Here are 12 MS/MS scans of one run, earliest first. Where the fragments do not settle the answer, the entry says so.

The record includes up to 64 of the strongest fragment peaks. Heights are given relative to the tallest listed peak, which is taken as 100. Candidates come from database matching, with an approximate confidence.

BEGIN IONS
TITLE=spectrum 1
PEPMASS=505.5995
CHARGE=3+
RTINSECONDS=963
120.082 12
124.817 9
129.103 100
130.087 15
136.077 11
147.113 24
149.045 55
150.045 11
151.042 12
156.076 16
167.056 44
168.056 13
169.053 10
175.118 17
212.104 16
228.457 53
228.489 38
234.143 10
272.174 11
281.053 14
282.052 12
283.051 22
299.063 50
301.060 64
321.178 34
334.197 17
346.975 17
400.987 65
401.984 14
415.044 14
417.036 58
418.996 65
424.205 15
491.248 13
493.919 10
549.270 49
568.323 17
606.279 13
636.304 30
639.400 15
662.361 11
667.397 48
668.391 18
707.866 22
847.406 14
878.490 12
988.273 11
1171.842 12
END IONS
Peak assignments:
129.103  y1-H2O
130.087  y1-NH3
147.113  y1
234.143  y2
321.178  y3
334.197  b6++
424.205  y8++
549.270  y5
636.304  y6
667.397  b6
707.866  y13++
847.406  y8
878.490  b8
Suggested sequence: VKRPGEPNSPMSSK as its M+1 isotope
Confidence: firm, 99%
Calculated mass: 1512.7719 Da
Protein's organism: Homo sapiens

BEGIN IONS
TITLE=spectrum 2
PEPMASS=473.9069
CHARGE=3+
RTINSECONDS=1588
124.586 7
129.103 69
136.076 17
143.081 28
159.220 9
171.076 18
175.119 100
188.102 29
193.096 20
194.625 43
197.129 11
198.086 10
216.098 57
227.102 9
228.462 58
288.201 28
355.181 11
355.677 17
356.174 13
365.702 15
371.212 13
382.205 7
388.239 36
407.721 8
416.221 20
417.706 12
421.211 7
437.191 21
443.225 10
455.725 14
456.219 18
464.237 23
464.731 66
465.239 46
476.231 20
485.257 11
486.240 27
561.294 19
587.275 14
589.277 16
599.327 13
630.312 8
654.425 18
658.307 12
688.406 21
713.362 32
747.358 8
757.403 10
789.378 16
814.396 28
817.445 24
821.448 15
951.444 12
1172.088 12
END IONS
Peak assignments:
143.081  b2
175.119  y1
188.102  y3++
407.721  b9-H2O++
465.239  b10++
476.231  y9++
587.275  y5
589.277  y11++
630.312  y12-NH3++
658.307  y6
814.396  y8
951.444  y9
Suggested sequence: AAVPEHGVAPDAER as its M+1 isotope
Confidence: firm, 99%
Calculated mass: 1417.6950 Da
Protein's organism: Homo sapiens

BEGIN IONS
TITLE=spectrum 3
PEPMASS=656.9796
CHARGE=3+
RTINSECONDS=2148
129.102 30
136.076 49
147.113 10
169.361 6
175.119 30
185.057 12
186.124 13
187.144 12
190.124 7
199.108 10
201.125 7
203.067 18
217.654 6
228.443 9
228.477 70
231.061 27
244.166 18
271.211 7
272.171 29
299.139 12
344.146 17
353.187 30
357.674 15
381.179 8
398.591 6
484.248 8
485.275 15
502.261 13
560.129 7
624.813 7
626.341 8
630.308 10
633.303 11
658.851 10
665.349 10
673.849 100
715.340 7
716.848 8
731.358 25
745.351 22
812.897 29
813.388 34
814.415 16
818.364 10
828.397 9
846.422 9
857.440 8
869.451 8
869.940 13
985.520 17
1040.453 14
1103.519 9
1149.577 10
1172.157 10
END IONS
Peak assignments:
129.102  y1-H2O
136.076  immonium Y
147.113  y1
203.067  a2
231.061  b2
244.166  y2
344.146  b3
485.275  y5
665.349  y12-NH3++
673.849  y12++
731.358  y13++
812.897  y14++
857.440  y8
869.451  y15++
985.520  y9
Suggested sequence: DDIYDPTYKDKEGPSPK as its M+1 isotope
Confidence: firm, 99%
Calculated mass: 1966.9160 Da
Protein's organism: Homo sapiens

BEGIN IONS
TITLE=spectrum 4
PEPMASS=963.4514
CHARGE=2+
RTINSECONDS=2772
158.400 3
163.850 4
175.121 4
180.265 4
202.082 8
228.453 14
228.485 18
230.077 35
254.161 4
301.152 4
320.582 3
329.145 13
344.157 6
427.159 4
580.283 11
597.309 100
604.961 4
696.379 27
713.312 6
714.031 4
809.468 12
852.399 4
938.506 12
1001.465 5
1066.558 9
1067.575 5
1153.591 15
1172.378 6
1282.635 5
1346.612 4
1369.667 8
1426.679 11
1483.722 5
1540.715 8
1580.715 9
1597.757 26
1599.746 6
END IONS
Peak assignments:
202.082  a2
230.077  b2
254.161  internal PR
301.152  a3
329.145  b3
344.157  y4
580.283  y6-NH3
597.309  y6
696.379  y7
809.468  y8
938.506  y9
1066.558  y10
1153.591  y11
1282.635  y12
1369.667  y13
1426.679  y14
1483.722  y15
1540.715  y16
1580.715  y17-NH3
1597.757  y17
Suggested sequence: NDVGGGGSESQELVPRPGGN
Confidence: firm, 99%
Calculated mass: 1924.8875 Da
Protein's organism: Homo sapiens
Termini: one end was not made by the enzyme

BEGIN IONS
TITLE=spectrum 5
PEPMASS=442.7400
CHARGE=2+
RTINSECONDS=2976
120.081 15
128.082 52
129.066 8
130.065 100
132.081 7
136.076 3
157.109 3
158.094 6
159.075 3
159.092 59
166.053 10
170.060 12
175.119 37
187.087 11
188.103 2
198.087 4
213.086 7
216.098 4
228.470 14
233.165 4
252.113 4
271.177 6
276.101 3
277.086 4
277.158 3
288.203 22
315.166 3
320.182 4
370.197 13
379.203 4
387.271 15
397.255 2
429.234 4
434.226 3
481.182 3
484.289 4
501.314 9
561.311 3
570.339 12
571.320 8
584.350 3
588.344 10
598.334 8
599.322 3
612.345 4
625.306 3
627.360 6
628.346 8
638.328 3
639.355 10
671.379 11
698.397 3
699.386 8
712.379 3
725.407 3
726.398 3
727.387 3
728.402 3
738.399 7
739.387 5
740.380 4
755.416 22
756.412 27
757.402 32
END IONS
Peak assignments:
129.066  b2
157.109  y1-H2O
158.094  y1-NH3
159.092  immonium W
175.119  y1
271.177  y2-NH3
277.158  y5-NH3++
288.203  y2
370.197  y6-NH3++
387.271  y3
434.226  precursor-NH3++
481.182  b5-NH3
484.289  y4-NH3
501.314  y4
570.339  y5
738.399  y6-H2O
739.387  y6-NH3
756.412  y6
Suggested sequence: GAWS(-18.01)NVLR
Confidence: fair, 65%

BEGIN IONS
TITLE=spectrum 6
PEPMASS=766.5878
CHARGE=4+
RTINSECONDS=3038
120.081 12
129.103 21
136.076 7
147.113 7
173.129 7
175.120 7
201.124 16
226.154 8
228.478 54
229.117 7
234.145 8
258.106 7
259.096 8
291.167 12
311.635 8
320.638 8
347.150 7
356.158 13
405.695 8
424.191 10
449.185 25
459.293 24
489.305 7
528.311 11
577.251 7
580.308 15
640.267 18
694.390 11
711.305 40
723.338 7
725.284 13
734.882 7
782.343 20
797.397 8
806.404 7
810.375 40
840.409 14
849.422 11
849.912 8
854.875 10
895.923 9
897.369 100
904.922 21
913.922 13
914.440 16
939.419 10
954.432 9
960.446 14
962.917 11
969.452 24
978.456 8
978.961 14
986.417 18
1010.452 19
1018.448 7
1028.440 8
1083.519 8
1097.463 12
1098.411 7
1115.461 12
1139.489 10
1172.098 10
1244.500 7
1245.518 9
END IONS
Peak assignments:
120.081  immonium F
129.103  y1-H2O
147.113  y1
201.124  internal DL-CO
226.154  internal PK
229.117  internal DL
234.145  y2
258.106  internal AAD
311.635  b6-H2O++
320.638  b6++
347.150  b7-H2O++
356.158  b7++
405.695  y7++
424.191  b4
449.185  b9++
459.293  y4
528.311  y5-H3PO4
640.267  b6
711.305  b7
782.343  b8
810.375  y7
854.875  y14++
897.369  b9
913.922  y16-H3PO4++
939.419  y8
962.917  y16++
978.456  y17-H3PO4++
978.961  y17-H3PO4++ M+1
1010.452  b10
1139.489  b11
Suggested sequence: TAHNSEAADLEESFNEHELEPSS(+79.97)PKSK
Confidence: good, 95%
Calculated mass: 3062.3142 Da
Protein's organism: Homo sapiens

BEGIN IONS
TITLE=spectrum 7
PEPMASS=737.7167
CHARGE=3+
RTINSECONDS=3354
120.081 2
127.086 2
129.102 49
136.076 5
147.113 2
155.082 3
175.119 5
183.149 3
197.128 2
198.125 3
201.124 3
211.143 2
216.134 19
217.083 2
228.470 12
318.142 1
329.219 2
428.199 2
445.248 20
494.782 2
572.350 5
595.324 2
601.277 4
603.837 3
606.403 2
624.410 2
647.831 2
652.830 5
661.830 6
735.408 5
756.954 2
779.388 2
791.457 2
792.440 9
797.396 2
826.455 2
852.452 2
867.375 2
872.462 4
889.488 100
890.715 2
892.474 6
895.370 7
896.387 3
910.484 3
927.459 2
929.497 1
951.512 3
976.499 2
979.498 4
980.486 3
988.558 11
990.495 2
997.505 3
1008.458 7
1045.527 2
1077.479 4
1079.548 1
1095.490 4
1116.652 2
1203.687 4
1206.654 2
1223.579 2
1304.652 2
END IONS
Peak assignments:
127.086  internal PG-CO
136.076  immonium Y
155.082  internal PG
175.119  y1
197.128  internal PV
198.125  internal SK-H2O
201.124  internal LS
216.134  internal SK
318.142  internal PGY
329.219  internal LSK
428.199  b4-NH3
445.248  y8++
494.782  y9++
572.350  y5
601.277  b6-H3PO4
624.410  internal PVLSKV
652.830  b12-H2O++
661.830  b12++
735.408  y6
756.954  y14++
791.457  y15-H3PO4++
792.440  y7
797.396  b8-H3PO4
867.375  a8
872.462  y8-NH3
889.488  y8
895.370  b8
910.484  b9-H3PO4
976.499  y18++
988.558  y9
997.505  b10-H3PO4
1008.458  b9
1077.479  b10-H2O
1095.490  b10
1116.652  y10
1203.687  y11
1223.579  b11
1304.652  b12-H2O
Suggested sequence: KMANSS(+79.97)PVLSKVPGYGLQVR
Confidence: good, 95%
Calculated mass: 2210.1283 Da
Protein's organism: Homo sapiens

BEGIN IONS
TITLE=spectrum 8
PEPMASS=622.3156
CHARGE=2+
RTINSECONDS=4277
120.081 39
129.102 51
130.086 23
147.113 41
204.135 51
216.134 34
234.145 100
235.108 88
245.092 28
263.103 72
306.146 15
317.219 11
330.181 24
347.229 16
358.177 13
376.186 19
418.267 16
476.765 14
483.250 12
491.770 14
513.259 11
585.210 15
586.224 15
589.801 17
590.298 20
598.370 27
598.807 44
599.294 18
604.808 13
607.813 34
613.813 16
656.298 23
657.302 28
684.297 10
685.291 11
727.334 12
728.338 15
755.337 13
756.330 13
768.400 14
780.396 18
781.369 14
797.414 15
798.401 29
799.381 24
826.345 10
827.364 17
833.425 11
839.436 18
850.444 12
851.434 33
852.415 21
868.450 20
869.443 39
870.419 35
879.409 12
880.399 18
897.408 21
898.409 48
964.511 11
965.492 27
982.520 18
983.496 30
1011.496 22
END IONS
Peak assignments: no ion series assigned
Suggested sequence: no confident match

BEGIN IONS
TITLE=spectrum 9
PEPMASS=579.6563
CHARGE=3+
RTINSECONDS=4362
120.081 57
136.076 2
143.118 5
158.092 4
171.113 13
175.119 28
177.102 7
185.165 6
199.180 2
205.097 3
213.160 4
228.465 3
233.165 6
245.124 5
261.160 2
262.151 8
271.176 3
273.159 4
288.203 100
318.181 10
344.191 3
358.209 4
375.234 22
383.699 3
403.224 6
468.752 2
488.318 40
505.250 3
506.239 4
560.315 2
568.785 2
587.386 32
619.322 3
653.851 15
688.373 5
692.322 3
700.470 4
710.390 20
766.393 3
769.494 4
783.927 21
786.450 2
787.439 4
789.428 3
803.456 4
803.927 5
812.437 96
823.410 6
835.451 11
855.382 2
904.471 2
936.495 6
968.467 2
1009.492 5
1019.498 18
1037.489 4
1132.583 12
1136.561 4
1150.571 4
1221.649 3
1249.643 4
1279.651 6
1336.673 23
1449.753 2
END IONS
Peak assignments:
120.081  immonium F
136.076  immonium Y
158.092  y1-NH3
175.119  y1
185.165  internal LV-CO
213.160  internal LV
271.176  y2-NH3
288.203  y2
358.209  y3-NH3
375.234  y3
488.318  y4
587.386  y5
700.470  y6
1009.492  a9
1037.489  b9
1150.571  b10
1221.649  a11
1249.643  b11
1449.753  b13
Suggested sequence: YALEFNLADLVISIR
Confidence: firm, 99%
Calculated mass: 1735.9509 Da
Protein's organism: Homo sapiens
Termini: one end was not made by the enzyme

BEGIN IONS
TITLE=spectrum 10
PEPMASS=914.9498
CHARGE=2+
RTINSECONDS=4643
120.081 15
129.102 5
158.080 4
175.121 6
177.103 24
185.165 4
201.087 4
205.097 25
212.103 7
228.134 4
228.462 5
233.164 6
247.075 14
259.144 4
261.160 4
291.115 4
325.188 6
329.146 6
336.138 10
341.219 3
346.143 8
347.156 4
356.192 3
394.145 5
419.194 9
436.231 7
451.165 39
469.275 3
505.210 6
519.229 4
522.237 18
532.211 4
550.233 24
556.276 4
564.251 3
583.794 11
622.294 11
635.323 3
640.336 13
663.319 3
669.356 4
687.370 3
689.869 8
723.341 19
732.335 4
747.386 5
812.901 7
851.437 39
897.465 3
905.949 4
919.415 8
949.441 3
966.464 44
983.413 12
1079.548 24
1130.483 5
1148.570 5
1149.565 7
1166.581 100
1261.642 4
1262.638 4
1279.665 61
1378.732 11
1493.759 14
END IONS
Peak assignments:
120.081  immonium F
175.121  y1
177.103  a2
205.097  b2
247.075  internal MD
336.138  b3
346.143  internal MDV
394.145  internal FMD
436.231  y3
451.165  b4
522.237  a5
550.233  b5
583.794  y10++
622.294  y5
635.323  a6
640.336  y11++
663.319  b6
689.869  y12++
723.341  y6
732.335  b7-H2O
747.386  y13++
812.901  y14++
851.437  y7
905.949  precursor-H2O++
949.441  y8-NH3
966.464  y8
1079.548  y9
1148.570  y10-H2O
1166.581  y10
1261.642  y11-H2O
1262.638  y11-NH3
1279.665  y11
1378.732  y12
1493.759  y13
Suggested sequence: GFMDVISIDKTGENFR
Confidence: firm, 99%
Calculated mass: 1827.8825 Da
Protein's organism: Homo sapiens
Termini: one end was not made by the enzyme

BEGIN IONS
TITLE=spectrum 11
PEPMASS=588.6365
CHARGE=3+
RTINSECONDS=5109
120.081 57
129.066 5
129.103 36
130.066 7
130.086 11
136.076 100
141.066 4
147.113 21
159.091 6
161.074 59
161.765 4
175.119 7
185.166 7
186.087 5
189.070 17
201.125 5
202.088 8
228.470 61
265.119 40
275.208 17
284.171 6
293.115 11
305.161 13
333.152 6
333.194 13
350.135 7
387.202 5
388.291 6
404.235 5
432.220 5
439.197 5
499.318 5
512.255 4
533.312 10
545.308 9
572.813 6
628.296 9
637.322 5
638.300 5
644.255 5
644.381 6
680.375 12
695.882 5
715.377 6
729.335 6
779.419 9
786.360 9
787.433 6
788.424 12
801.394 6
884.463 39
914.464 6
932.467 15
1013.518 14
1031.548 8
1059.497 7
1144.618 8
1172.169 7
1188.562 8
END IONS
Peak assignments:
120.081  immonium F
129.066  internal GA
129.103  y1-H2O
130.086  y1-NH3
136.076  immonium Y
147.113  y1
161.074  a2
186.087  internal GGA
189.070  b2
275.208  y2
388.291  y3
499.318  y4-H2O
572.813  y9++
695.882  y11++
779.419  y14-H2O++
788.424  y14++
914.464  y7-H2O
932.467  y7
1013.518  y8-H2O
1031.548  y8
1144.618  y9
Suggested sequence: GMGGAFVLVLYDEIKK with an aluminium ion in place of three protons (+23.958 Da) (unlocalised)
Confidence: tentative, 45%
Runners-up: GMGGAFVLVLYDELKK plus an aluminium ion in place of three protons (+23.958 Da), site not determined (tentative, 45%)

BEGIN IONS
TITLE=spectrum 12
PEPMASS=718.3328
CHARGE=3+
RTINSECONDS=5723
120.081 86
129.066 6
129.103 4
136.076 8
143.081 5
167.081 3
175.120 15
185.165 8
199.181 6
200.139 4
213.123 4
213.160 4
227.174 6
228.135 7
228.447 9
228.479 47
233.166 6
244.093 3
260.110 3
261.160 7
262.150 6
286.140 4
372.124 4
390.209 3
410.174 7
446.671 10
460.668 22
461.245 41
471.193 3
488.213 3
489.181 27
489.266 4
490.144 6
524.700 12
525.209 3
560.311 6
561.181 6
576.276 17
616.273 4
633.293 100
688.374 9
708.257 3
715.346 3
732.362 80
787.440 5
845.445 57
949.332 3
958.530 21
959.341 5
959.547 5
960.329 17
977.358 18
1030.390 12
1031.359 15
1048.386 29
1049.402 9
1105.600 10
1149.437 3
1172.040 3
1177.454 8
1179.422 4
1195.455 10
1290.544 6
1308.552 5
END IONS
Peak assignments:
120.081  immonium F
129.066  internal GA
175.120  y1
185.165  internal IV-CO
199.181  internal LI-CO
213.160  internal IV
227.174  internal LI
233.166  internal FL-CO
244.093  internal GDA
261.160  internal FL
262.150  y2
390.209  y3
461.245  y4
576.276  y5
616.273  y6-NH3
633.293  y6
732.362  y7
845.445  y8
958.530  y9
959.341  b9-H2O
960.329  b9-NH3
977.358  b9
1031.359  b10-NH3
1048.386  b10
1105.600  y10
1177.454  b11-H2O
1195.455  b11
Suggested sequence: QM(+15.99)EVCE(-18.01)VCGAFLIVGDAQSR
Confidence: tentative, 45%
Runners-up: QM(+15.99)E(-18.01)VCEVCGAFLIVGDAQSR (tentative, 40%)
Protein's organism: Homo sapiens

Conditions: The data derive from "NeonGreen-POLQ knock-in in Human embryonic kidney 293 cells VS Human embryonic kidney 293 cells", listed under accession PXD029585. Origin (species): Homo sapiens. Peptides were produced with trypsin as the protease. The fragmentation method was HCD, and the measurements were made on Orbitrap Exploris 480.